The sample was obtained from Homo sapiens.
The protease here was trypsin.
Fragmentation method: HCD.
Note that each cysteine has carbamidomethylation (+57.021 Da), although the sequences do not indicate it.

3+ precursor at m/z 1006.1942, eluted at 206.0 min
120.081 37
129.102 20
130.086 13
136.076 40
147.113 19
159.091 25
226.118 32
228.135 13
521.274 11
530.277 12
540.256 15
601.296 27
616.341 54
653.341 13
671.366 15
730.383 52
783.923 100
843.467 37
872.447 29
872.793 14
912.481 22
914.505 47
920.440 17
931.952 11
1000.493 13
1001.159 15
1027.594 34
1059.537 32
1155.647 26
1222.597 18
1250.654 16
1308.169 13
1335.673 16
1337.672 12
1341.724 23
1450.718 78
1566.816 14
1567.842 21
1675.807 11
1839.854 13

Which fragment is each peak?
y1 +K 147.113
y5 616.341
y6 +N 730.383
y7 +L 843.467
y8 +A 914.505
y9 +L 1027.594
y10 +Q 1155.647
y11 +W 1341.724
y11^2 671.366
y13^2 +PQ 783.923
b5 601.296
b8 +PLT 912.481
b9 +F 1059.537
b9^2 530.277
b10 +Y 1222.597
b12 +LD 1450.718
y1-H2O 129.102
y1-NH3 130.086
b9-H2O^2 521.274
int PQ 226.118
int LN 228.135
int PQWQ 540.256
int PQWQL 653.341
imm(F) 120.081
imm(Y) 136.076
imm(W) 159.091

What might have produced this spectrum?
SDRIEPLTFYLDPQWQLALNPSERK - 99%

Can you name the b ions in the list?
b5, b8, b9, b10 and b12.

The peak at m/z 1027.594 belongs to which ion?
The peak at m/z 1027.594 belongs to y9, i.e. the last 9 residues (LALNPSERK), charge 1+.

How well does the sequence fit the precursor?
Compared with the calculated m/z (1006.1891), the error amounts to +5.1 ppm.